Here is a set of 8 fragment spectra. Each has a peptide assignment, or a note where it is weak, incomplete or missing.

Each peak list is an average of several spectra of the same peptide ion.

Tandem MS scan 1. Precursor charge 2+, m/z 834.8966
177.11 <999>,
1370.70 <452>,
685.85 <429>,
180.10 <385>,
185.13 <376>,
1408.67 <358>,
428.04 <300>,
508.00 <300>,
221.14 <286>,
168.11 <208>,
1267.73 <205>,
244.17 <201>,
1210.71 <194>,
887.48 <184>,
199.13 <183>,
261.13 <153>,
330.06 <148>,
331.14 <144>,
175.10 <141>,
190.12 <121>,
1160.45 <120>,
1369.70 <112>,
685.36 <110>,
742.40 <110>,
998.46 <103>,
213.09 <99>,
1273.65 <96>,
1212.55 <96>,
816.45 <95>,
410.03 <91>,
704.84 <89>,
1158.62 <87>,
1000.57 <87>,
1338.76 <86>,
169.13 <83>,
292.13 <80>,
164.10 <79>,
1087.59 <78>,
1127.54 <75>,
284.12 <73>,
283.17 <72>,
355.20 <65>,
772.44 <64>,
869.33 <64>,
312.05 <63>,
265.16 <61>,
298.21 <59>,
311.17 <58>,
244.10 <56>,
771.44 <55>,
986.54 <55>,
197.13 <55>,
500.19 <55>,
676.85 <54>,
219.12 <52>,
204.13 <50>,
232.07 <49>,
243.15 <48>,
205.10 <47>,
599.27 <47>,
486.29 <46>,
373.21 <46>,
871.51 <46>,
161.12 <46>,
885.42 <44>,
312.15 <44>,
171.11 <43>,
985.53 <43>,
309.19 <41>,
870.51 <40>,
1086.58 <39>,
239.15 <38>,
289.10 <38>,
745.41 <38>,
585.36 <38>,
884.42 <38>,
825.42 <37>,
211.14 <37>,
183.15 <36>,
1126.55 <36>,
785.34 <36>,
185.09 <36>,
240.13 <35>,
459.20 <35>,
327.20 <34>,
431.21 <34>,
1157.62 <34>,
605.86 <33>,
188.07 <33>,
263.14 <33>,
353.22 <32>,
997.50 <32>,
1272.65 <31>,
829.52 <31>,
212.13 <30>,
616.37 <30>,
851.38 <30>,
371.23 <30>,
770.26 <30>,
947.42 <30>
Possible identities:
- IM[+15.9949]PVDVFEMELSDK | 90%
Peak labels:
y7 851.38
y8 998.46
y10 1212.55
y12 1408.67
y12++ 704.84
b2 261.13
b2-CH4SO 197.13

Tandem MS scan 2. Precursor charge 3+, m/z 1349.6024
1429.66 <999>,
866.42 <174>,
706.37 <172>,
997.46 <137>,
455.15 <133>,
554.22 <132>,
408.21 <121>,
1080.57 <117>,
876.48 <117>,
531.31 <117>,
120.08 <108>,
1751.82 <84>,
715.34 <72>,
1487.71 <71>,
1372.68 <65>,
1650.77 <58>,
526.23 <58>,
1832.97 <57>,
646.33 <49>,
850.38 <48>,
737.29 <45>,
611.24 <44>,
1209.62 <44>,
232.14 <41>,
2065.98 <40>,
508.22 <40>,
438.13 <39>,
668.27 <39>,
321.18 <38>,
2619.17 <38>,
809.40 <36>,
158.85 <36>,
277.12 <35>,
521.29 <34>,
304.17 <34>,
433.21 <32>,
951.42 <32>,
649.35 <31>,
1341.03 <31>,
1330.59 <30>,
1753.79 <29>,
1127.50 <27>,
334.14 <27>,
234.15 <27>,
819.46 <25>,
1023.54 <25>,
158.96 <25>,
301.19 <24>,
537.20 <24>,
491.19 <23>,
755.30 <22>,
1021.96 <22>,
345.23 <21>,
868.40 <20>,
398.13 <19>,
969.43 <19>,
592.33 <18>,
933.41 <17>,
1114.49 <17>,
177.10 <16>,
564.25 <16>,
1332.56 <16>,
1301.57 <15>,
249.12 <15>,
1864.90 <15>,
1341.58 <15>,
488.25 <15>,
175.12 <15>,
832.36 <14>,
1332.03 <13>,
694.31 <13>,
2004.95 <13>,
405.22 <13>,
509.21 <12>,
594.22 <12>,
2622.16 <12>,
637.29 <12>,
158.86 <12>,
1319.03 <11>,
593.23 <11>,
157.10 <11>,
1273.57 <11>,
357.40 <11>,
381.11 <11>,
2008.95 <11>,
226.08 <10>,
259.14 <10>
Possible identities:
- IDNN[+0.9840]GPTHEN[+0.9840]QLGAGAFGGYQVN[+0.9840]PYVGFEMGYDWLGR | 70%
- IDN[+0.9840]NGPTHEN[+0.9840]QLGAGAFGGYQVN[+0.9840]PYVGFEMGYDWLGR | 10%
Same sequence; the site is what is uncertain.
Peak labels, assuming the first:
y1 175.12
y2 232.14
y3 345.23
y4 531.31
y5 646.33
y6 809.40
y7 866.42
y8 997.46
y10 1273.57
y10++ 637.29
y11 1330.59
y12 1429.66
y12++ 715.34
b8 850.38
b8-H2O 832.36
internal VG 157.10
internal FE-CO 249.12
internal FE 277.12
internal VGF 304.17
internal GFE 334.14
internal VGFE 433.21
imm. F 120.08

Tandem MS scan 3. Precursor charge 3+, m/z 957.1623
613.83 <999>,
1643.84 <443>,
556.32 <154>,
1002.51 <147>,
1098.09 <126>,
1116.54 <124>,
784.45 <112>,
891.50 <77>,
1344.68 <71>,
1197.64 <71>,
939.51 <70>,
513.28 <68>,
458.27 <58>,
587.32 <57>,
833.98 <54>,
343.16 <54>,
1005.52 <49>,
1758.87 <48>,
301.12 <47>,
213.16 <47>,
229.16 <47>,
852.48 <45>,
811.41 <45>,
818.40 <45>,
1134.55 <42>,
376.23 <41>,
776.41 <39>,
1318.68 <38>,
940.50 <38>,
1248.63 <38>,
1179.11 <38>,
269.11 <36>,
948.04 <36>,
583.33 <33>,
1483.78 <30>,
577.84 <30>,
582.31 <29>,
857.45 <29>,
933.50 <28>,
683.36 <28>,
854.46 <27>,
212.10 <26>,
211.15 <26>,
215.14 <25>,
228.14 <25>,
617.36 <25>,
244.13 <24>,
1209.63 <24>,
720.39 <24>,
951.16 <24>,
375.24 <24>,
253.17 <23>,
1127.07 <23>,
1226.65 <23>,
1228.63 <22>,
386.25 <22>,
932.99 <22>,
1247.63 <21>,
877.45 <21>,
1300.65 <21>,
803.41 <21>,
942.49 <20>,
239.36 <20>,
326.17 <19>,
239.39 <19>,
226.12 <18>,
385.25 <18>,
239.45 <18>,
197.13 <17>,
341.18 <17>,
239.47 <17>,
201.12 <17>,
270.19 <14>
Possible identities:
- IRQDIIRTDDPVEAIEQMEIELSR | 90%
Peak labels:
y3 375.24
y5 617.36
y7 877.45
y9 1134.55
y10 1247.63
y11 1318.68
y14 1643.84
y15 1758.87
y20++ 1179.11
y22++ 1300.65
b2 270.19
b4 513.28
b9++ 556.32
b10 1226.65
b10++ 613.83
b13++ 776.41
b16++ 932.99
b19++ 1127.07
y4-NH3++ 244.13
y9-H2O 1116.54
b2-NH3 253.17
b10-NH3 1209.63
b14-NH3++ 803.41
precursor-H2O+++ 951.16
internal PV 197.13
internal LS 201.12
internal PVE 326.17
b16++ isotope 933.50

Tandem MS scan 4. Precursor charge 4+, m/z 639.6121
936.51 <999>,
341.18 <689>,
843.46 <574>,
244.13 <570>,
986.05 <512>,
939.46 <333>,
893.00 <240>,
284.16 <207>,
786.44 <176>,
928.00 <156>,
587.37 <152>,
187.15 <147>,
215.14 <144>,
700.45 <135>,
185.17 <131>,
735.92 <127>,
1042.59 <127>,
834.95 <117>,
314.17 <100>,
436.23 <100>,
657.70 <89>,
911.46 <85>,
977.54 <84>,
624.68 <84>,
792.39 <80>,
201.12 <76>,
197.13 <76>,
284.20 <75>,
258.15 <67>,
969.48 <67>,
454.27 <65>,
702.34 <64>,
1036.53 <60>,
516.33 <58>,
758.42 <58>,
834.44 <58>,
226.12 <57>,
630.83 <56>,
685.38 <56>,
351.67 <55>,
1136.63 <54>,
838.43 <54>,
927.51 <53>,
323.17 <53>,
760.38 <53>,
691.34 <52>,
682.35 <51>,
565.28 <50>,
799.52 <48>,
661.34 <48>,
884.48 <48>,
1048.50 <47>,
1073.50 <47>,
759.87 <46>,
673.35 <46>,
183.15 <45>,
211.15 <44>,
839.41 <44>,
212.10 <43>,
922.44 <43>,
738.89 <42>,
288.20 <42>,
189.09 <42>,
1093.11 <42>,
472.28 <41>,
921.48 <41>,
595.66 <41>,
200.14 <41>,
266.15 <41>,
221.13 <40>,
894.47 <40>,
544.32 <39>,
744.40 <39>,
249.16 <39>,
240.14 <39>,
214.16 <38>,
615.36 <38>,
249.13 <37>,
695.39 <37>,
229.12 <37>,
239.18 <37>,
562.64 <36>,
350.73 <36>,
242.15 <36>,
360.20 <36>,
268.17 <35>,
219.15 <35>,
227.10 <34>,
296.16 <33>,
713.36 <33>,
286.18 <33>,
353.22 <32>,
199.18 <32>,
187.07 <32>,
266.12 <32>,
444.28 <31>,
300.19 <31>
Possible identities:
- IGLSTLVSVNTTNRDGQVLANKVR | 99%
Peak labels:
y4 516.33
y5 587.37
y6 700.45
y6++ 350.73
y7 799.52
y12++ 685.38
y13++ 735.92
y15++ 843.46
y15+++ 562.64
y16++ 893.00
y16+++ 595.66
y17++ 936.51
y17+++ 624.68
y18++ 986.05
y18+++ 657.70
y19++ 1042.59
y19+++ 695.39
y20++ 1093.11
y21++ 1136.63
b3 284.20
b5 472.28
y15-NH3++ 834.95
y16-NH3++ 884.48
y17-H2O++ 927.51
y17-NH3++ 928.00
y18-NH3++ 977.54
b4-H2O 353.22
b5-H2O 454.27
a5 444.28
internal TL-CO 187.15
internal ST 189.09
internal TL-H2O 197.13
internal LS 201.12
internal TL 215.14
internal GLS-H2O 240.14
internal GLS 258.15
internal VSV-H2O 268.17
internal VSV 286.18
internal LVS 300.19

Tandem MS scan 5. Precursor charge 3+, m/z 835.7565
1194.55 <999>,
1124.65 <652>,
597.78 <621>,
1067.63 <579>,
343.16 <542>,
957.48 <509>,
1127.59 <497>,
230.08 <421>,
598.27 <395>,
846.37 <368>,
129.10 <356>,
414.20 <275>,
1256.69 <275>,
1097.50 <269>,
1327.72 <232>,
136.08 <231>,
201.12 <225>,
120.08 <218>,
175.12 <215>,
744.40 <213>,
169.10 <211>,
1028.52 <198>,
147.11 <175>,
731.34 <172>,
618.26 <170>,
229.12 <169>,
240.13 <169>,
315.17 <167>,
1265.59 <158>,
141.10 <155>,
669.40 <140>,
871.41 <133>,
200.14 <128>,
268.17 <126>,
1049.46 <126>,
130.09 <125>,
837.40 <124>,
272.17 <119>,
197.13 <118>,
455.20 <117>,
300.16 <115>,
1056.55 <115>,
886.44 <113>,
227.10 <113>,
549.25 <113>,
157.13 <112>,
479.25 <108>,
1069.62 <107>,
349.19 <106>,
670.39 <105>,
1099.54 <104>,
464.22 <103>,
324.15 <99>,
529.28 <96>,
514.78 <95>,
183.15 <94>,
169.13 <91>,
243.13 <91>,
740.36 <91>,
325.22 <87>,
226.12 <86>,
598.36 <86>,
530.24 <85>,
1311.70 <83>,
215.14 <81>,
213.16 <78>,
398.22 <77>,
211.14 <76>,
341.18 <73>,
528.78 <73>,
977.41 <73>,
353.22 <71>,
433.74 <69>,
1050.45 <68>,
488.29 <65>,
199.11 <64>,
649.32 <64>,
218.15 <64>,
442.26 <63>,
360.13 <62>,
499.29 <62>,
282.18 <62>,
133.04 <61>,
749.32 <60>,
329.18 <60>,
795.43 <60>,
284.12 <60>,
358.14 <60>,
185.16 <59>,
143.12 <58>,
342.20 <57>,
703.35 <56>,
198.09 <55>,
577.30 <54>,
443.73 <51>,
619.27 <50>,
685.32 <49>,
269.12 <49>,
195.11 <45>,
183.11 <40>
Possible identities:
- KELAGVAGC[+57.0215]AVAIAPPEMYIDMAK | 99%
Peak labels:
y1 147.11
y2 218.15
y3 349.19
y4 464.22
y5 577.30
y6 740.36
y7 871.41
y9 1097.50
y9++ 549.25
y10 1194.55
y10++ 597.78
y11 1265.59
b4 442.26
b5 499.29
b6 598.36
b7 669.40
b9 886.44
b9++ 443.73
b10 957.48
b10++ 479.25
b11 1056.55
b11++ 528.78
b12 1127.59
b14 1311.70
y1-H2O 129.10
y1-NH3 130.09
y2-H2O 200.14
y2-NH3 201.12
b2-H2O 240.13
b3-H2O 353.22
b16-H2O++ 744.40
internal IAP 282.18
internal PPE 324.15
internal PEM 358.14
internal AGC[+57.0215]A 360.13
internal PPEM 455.20
internal PPEMY 618.26
internal PPEMYI 731.34
internal PEMYID 749.32
imm. C(cam) 133.04
imm. Y 136.08
b11++ isotope 529.28
y10++ isotope 598.27
internal PPEMY isotope 619.27
b7 isotope 670.39

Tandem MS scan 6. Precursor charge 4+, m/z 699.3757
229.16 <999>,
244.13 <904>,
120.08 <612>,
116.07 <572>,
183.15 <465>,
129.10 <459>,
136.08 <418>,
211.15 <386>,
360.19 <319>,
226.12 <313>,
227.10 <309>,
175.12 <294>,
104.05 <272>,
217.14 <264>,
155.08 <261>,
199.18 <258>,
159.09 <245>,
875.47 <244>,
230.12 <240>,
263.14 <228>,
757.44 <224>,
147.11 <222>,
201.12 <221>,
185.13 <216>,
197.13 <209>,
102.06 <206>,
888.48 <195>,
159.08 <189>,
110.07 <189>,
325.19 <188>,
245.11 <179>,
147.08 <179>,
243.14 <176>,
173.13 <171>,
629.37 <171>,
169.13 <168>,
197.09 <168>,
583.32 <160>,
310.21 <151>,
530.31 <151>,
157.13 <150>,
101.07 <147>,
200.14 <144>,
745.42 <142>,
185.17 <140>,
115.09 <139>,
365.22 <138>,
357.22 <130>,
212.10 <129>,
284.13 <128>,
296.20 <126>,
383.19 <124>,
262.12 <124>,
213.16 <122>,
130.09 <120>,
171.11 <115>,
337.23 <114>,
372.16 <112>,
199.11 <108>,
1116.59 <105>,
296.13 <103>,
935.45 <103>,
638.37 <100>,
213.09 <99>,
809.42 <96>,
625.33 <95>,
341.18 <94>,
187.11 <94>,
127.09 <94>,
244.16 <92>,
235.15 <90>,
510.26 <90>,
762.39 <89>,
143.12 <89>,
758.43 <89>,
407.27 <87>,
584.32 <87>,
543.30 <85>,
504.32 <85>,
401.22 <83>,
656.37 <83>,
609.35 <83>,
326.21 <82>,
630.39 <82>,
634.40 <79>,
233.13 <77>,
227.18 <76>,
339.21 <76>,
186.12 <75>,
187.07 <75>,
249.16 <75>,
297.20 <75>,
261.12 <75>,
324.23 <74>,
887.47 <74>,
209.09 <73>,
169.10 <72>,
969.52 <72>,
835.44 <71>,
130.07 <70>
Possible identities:
- IAAWLTPDTIPGLDTLDLMQVQQVR | 90%
Peak labels:
y1 175.12
y4 530.31
y5 629.37
y6 757.44
y7 888.48
y9 1116.59
b2 185.13
b6 656.37
b9 969.52
b6-H2O 638.37
a2 157.13
imm. Q 101.07
imm. M 104.05
imm. W 159.09

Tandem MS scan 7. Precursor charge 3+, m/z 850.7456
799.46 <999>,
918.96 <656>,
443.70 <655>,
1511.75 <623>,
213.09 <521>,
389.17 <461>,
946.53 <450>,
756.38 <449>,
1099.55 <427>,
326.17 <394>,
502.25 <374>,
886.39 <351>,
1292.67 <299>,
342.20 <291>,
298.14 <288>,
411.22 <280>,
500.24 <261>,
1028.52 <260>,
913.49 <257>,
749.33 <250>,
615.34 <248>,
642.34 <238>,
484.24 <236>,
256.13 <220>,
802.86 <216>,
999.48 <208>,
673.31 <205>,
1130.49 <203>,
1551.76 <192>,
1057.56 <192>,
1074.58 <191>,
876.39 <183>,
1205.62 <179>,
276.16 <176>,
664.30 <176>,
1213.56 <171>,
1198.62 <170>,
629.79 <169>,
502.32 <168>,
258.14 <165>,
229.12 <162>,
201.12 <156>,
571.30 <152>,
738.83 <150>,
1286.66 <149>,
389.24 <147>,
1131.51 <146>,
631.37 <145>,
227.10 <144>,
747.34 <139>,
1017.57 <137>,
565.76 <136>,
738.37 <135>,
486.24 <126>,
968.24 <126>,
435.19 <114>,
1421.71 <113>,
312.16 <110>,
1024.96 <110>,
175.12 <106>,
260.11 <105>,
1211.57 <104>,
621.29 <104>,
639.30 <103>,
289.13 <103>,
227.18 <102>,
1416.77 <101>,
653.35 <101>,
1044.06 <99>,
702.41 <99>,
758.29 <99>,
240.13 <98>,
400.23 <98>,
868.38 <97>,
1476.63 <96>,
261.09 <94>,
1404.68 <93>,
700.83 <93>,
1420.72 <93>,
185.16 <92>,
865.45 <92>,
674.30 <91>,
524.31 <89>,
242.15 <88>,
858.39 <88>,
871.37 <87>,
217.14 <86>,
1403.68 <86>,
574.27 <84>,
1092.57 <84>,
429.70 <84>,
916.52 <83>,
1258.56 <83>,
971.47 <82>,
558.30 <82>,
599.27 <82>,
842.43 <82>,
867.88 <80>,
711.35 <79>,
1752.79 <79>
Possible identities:
- KC[+57.0215]SMIEHIMQSMQFPAELIEK | 99%
Peak labels:
y2 276.16
y3 389.24
y4 502.32
y7 799.46
y7++ 400.23
y8 946.53
y9 1074.58
y10 1205.62
y12 1420.72
y13 1551.76
y20++ 1211.57
b2 289.13
b6 749.33
b7 886.39
b7++ 443.70
b8 999.48
b8++ 500.24
b9++ 565.76
b10++ 629.79
b11++ 673.31
b12++ 738.83
b13++ 802.86
b14++ 876.39
b17++ 1024.96
y2-H2O 258.14
y9-NH3 1057.56
y12-NH3 1403.68
b7-H2O 868.38
b7-NH3++ 435.19
b11-H2O++ 664.30
b14-NH3++ 867.88
a7 858.39
internal LI 227.18
internal MQ 260.11
internal PAE 298.14
internal PAEL 411.22
internal PAELI 524.31
internal PAELIE 653.35
y12-NH3 isotope 1404.68
y12 isotope 1421.71

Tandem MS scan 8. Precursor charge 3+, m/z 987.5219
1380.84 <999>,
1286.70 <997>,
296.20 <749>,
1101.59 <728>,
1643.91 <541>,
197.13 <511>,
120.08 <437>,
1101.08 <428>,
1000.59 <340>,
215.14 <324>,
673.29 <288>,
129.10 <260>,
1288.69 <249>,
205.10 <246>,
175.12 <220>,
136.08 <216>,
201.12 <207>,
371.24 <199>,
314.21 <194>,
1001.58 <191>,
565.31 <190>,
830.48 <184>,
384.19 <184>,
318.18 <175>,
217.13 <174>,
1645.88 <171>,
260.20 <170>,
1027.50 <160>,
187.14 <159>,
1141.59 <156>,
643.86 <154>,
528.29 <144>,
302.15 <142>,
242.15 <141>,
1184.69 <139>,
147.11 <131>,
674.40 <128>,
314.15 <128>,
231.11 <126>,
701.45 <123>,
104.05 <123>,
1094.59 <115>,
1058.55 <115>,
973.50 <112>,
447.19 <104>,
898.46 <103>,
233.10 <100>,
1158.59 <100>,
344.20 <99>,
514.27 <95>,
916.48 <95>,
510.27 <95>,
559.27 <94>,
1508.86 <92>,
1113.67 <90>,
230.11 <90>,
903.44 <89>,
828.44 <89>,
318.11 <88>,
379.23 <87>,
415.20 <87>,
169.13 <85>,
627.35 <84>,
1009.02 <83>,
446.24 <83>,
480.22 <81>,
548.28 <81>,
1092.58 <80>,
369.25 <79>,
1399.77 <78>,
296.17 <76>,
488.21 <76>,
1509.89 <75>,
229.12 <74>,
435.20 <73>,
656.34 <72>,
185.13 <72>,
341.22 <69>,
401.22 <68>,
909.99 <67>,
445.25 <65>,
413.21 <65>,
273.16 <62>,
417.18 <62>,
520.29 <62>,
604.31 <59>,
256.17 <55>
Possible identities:
- ITVMTVDPGFAGQPFIPEMLDKLAELK | 90%
Peak labels:
y1 147.11
y2 260.20
y6 701.45
y11 1286.70
y11++ 643.86
y12 1399.77
y14 1643.91
y20++ 1101.08
y21++ 1158.59
b2 215.14
b3 314.21
b4 445.25
y1-H2O 129.10
y20-NH3++ 1092.58
b2-H2O 197.13
b3-H2O 296.20
b5-H2O 528.29
b6-H2O 627.35
a2 187.14
internal PGF 302.15
internal DPGF 417.18
internal MTVD 447.19
imm. M 104.05
imm. F 120.08
y20++ isotope 1101.59

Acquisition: Sample from Escherichia coli. These are HCD spectra.